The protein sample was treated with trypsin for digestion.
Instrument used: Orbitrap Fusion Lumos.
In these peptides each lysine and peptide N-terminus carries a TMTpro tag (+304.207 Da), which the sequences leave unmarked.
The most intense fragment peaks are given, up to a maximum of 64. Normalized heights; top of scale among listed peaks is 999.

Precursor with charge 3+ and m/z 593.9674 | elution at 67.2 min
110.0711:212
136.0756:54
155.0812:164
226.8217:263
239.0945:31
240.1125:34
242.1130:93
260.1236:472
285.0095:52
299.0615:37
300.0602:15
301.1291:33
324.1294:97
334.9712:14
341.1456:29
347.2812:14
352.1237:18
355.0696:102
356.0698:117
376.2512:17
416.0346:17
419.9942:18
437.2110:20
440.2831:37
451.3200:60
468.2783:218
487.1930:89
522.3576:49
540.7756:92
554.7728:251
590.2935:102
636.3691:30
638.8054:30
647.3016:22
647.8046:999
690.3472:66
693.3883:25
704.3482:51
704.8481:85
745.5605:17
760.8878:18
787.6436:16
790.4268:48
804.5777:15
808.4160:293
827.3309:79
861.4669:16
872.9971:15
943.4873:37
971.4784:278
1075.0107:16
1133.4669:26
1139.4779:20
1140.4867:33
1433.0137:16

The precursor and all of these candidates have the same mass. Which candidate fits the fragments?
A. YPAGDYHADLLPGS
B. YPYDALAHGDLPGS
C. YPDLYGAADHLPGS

Answer: A (YPAGDYHADLLPGS). Matched b and y ions stand at 11 for A, 4 for B and 4 for C.

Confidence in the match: firm
Fragment assignments: 647.8046 b9²⁺ | 260.1236 y3 | 808.4160 b5 | 971.4784 b6 | 554.7728 b7²⁺ | 468.2783 b1 | 110.0711 imm H | 155.0812 internal-PG | 590.2935 b8²⁺ | 324.1294 internal-HAD | 242.1130 y3-H2O | 487.1930 internal-DYHA | 704.8481 b10²⁺ iso1 | 136.0756 imm Y | 704.3482 b10²⁺ | 943.4873 a6 | 440.2831 a1 | 301.1291 internal-YH | 636.3691 b3 | 638.8054 b9-H2O²⁺ | 341.1456 internal-PAGD | 693.3883 b4 | 437.2110 internal-HADL | 760.8878 b11²⁺